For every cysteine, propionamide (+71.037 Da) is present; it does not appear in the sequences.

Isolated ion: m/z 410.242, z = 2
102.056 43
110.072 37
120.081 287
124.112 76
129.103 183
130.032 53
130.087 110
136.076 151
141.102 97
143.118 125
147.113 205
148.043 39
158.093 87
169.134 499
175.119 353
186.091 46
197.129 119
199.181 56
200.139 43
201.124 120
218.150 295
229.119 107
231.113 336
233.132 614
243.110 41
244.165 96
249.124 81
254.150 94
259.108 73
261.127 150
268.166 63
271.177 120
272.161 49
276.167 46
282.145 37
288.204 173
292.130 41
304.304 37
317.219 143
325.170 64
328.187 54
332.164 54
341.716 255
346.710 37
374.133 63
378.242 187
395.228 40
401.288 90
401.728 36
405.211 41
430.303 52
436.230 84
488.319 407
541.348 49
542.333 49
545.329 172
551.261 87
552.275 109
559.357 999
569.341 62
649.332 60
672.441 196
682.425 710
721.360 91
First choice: M[+15.9949]LASLLR
How sure: 50%
Other possibilities: M[+15.9949]LASLIR (50%)
Peaks accounted for (best match): 559.357 = y5 | 233.132 = a2 | 488.319 = y4 | 175.119 = y1 | 672.441 = y6 | 378.242 = parent-64^2+ | 288.204 = y2 | 261.127 = b2 | 271.177 = y2-17 | 197.129 = b2-64 | 254.150 = int LAS-18 | 401.288 = y3 | 158.093 = y1-17 | 268.166 = b3-64 | 332.164 = b3 | 541.348 = y5-18 | 272.161 = int LAS | 542.333 = y5-17 | 401.728 = parent-17^2+

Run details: Digestion of the proteins employed trypsin. The instrument used was Q Exactive.